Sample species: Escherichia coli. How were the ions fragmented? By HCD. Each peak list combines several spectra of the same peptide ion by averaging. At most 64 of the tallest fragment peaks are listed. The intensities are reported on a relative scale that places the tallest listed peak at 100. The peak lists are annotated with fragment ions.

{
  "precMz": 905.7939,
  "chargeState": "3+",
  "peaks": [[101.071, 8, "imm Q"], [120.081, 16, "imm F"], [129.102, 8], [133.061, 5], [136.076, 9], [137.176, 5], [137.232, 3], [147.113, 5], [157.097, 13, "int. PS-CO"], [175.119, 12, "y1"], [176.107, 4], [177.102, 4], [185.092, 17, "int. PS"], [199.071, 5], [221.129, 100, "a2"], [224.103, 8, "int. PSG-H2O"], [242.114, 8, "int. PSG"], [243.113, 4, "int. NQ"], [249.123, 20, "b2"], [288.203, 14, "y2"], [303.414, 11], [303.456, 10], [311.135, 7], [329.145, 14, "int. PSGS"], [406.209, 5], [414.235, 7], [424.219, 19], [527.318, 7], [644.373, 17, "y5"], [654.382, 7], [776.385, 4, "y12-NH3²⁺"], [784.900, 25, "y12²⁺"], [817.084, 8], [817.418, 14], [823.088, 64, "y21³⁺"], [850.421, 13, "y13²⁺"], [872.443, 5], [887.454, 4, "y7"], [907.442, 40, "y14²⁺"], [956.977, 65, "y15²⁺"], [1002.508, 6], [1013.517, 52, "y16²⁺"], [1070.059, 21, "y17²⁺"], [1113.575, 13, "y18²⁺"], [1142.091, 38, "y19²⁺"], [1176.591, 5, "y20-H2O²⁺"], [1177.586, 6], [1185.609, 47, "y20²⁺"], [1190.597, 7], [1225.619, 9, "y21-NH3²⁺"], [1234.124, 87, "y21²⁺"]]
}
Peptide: TFPSGSLIVNMPQRWNQDVQELR
Certainty: 99%
Alternative assignments: -
Modifications: none
Matched intensity: 81%
Stretches of unproven order: T1-F2, P12-N16, Q17-D18, V19-E21